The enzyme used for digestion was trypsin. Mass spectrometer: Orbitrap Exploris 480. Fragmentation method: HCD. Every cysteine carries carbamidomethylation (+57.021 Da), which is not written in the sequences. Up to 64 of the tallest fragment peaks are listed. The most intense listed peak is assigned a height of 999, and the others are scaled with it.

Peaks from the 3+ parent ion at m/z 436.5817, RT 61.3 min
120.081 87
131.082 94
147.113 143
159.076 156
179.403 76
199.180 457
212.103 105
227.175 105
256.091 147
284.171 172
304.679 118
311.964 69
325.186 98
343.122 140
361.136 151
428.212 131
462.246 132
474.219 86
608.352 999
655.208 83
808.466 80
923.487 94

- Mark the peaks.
  y1 147.113
y2 284.171
y5 608.352
y5²⁺ 304.679
y7 808.466
y8 923.487
y8²⁺ 462.246
b2 227.175
a2 199.180
int(GT-CO) 131.082
int(GT) 159.076
int(PN) 212.103
int(IPN) 325.186
int(GTDS) 361.136

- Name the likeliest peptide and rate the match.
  {"LIGTDSIPNLHK": "99%"}

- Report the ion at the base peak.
  At m/z 608.352 the ion is y5, which denotes the last 5 residues (PNLHK), charge 1+.

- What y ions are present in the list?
  y1, y2, y5, y7 and y8.

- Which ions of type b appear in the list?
  b2.

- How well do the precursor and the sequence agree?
  The computed m/z is 436.5821; the error is therefore -0.9 ppm.